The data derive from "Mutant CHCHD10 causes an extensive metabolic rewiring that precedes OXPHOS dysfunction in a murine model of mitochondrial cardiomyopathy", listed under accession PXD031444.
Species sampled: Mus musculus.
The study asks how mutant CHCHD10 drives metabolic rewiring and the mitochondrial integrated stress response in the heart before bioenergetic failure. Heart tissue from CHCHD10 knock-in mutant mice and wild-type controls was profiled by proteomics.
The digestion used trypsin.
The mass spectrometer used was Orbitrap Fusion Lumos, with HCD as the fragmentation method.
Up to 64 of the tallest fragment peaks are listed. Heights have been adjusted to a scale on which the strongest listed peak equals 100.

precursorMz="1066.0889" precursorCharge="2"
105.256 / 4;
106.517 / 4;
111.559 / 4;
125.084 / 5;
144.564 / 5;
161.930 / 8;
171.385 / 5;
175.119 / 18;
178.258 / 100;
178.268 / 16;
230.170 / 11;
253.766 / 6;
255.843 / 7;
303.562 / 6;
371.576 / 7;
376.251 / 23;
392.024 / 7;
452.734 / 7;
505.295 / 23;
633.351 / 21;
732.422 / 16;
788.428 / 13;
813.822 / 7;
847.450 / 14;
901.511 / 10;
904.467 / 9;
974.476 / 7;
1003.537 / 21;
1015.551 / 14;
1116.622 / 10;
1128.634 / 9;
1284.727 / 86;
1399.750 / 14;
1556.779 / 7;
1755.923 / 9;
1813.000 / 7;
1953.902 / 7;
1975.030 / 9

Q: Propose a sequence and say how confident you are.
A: [TMTpro]-AEQVDGVINLGNSLIER (near certain)

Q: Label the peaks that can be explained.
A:
* 175.119 = y_1
* 376.251 = b_1
* 505.295 = b_2
* 633.351 = b_3
* 732.422 = b_4
* 788.428 = y_7
* 847.450 = b_5
* 901.511 = y_8
* 904.467 = b_6
* 1003.537 = b_7
* 1015.551 = y_9
* 1116.622 = b_8
* 1128.634 = y_10
* 1284.727 = y_12
* 1399.750 = y_13
* 1755.923 = y_16